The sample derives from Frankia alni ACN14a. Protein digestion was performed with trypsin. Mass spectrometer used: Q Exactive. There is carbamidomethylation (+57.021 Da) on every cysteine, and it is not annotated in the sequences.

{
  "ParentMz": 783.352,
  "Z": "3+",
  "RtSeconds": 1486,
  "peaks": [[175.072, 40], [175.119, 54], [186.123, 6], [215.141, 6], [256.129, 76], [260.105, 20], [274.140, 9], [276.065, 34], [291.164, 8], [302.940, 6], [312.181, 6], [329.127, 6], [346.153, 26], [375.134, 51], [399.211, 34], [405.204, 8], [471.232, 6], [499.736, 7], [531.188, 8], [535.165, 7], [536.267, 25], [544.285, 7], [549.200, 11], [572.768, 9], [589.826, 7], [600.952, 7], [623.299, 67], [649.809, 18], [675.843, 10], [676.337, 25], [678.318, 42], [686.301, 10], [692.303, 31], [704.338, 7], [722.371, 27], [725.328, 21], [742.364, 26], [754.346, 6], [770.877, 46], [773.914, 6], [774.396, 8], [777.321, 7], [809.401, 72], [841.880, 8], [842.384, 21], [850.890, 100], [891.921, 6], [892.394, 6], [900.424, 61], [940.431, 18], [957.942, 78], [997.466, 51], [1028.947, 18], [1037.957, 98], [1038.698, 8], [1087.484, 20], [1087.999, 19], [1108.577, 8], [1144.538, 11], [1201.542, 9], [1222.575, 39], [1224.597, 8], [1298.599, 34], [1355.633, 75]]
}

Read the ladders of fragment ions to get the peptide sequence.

The neutral mass is 2347.034 Da for the 3+ precursor at m/z 783.352.

Reading the y ions from the C-terminus, with water plus a proton (19.018) as the start:
y1 175.119: +156.101 = R
y2 312.181: +137.062 = H
y3 399.211: +87.030 = S
y4 536.267: +137.056 = H
y5 623.299: +87.032 = S
y6 722.371: +99.072 = V
y7 809.401: +87.030 = S
y8 940.431: +131.030 = M
y9 997.466: +57.035 = G
y10 1144.538: +147.072 = F
y11 1201.542: +57.004 = G
y12 1298.599: +97.057 = P
y13 1355.633: +57.034 = G
The last y ion falls 992.41 short of MH+, which corresponds to a gap, not read here

b series | from N-terminus | start H+ (1.007):
b2 175.072: +174.065 = a mass that would fit S + S
b3 274.140: +99.068 = V
b5 549.200: +275.060 = a gap consistent with C(+57.02) + D

The complement of y 1355.633 lies 444.22 from b 549.200: a gap, not read here

Putting the steps together: {174.065}V{275.060}{444.22}GPGFGMSVSHSHR. This is not a full sequence.

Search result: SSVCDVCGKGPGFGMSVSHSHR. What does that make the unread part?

SS weighs 174.064, for the gap of 174.065.
C[+57.0215]D weighs 275.058, for the gap of 275.060.
VC[+57.0215]GK weighs 444.215, for the gap of 444.22.
Whole peptide: calculated 2347.026 Da, measured 2347.034.

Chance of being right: 0.99
Peaks accounted for:
850.890,y16++
1037.957,y19++
957.942,y18++
256.129,b3-H2O
1355.633,y13
809.401,y7
623.299,y5
900.424,y17++
175.119,y1
997.466,y9
375.134,internal VCD
770.877,y15++
678.318,y13++
175.072,b2
276.065,internal CD
399.211,y3
1298.599,y12
692.303,y19+++
722.371,y6
742.364,y14++
346.153,internal CGK
536.267,y4
842.384,y16-NH3++
725.328,y20+++
1087.484,b21++
260.105,internal VC
940.431,y8
1028.947,y19-H2O++
649.809,y12++
1144.538,y10
549.200,b5
572.768,y10++
274.140,b3
1201.542,y11
841.880,y16-H2O++
531.188,b5-H2O
405.204,y7++
535.165,internal CDVC
891.921,y17-NH3++
186.123,internal GK
312.181,y2